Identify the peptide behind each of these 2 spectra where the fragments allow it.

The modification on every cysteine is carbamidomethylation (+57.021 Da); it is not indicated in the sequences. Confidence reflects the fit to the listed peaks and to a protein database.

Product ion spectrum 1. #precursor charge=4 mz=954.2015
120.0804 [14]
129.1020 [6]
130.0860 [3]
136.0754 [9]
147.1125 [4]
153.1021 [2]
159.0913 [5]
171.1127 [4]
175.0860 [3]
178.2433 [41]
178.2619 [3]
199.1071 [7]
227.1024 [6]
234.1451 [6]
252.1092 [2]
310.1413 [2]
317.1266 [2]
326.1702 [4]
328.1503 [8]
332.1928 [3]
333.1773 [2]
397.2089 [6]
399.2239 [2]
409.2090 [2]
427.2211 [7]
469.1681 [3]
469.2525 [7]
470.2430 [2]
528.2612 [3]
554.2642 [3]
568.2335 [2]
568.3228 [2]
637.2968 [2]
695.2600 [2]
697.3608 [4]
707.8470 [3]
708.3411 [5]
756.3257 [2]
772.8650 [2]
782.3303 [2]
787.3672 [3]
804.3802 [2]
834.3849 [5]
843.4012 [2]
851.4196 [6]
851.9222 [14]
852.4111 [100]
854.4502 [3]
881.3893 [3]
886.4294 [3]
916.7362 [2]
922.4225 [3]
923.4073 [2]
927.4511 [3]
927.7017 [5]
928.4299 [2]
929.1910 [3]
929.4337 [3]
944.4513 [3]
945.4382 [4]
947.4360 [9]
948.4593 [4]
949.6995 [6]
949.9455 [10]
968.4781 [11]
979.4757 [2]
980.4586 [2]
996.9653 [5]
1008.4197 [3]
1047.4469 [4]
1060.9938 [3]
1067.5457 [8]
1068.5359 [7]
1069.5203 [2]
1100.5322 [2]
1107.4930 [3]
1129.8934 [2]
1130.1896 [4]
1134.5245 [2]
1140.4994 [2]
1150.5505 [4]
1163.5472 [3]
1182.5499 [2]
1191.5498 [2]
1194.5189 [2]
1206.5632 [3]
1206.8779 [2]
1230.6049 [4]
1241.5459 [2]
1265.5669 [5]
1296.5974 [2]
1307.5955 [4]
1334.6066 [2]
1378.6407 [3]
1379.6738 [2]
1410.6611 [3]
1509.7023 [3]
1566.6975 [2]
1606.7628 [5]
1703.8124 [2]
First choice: TPEVTCVVVDVSHEDPEVQ(deam)FKWYVDGVEVHNAK selected as M+1 - 90%
Assignments:
147.1125 → y1
332.1928 → y3
469.2525 → y4
568.3228 → y5
697.3608 → y6
968.4781 → y9
1067.5457 → y10
1230.6049 → y11
1307.5955 → y22++
199.1071 → b2
328.1503 → b3
427.2211 → b4
528.2612 → b5
787.3672 → b7
886.4294 → b8
1100.5322 → b10
834.3849 → b15++
947.4360 → b17++
996.9653 → b18++
129.1020 → y1-H2O
130.0860 → y1-NH3
310.1413 → b3-H2O
409.2090 → b4-H2O
171.1127 → a2
399.2239 → a4
949.6995 → parent-NH3++++
326.1702 → internal-PEV
469.1681 → internal-SHED
120.0804 → imm(F)
136.0754 → imm(Y)
159.0913 → imm(W)
949.9455 → parent-NH3++++ iso1

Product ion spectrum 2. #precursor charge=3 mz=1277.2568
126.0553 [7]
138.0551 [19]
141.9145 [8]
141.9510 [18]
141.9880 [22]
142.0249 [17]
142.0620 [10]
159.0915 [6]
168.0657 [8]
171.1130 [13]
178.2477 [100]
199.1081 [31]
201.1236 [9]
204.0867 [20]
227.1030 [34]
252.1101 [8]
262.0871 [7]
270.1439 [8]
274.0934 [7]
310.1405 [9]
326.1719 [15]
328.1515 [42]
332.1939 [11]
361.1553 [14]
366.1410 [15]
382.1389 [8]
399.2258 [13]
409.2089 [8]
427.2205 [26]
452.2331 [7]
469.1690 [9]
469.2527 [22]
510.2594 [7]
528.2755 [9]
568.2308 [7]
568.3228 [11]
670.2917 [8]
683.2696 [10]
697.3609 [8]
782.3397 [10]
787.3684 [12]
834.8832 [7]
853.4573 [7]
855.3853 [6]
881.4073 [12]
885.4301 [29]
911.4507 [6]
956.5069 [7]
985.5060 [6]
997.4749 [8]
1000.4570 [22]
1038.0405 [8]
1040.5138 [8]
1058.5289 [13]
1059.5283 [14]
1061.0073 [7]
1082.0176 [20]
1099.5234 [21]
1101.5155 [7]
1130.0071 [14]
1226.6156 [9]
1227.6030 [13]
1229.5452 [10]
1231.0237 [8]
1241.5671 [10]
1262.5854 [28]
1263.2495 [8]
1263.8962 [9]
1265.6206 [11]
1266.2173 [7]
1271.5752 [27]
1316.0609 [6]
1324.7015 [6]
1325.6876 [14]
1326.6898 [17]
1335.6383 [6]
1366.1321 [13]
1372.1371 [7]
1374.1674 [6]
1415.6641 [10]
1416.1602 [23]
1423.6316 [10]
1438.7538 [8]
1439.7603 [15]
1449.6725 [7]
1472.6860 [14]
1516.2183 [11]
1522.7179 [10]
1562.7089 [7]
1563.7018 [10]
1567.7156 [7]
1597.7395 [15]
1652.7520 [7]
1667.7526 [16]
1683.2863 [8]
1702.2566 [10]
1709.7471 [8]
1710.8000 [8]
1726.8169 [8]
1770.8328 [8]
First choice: none found

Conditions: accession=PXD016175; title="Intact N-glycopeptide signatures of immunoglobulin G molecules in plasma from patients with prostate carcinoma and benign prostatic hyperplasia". Species sampled: Homo sapiens. Cleavage enzyme: trypsin. Precursors were fragmented using HCD; instrument: Orbitrap Fusion Lumos.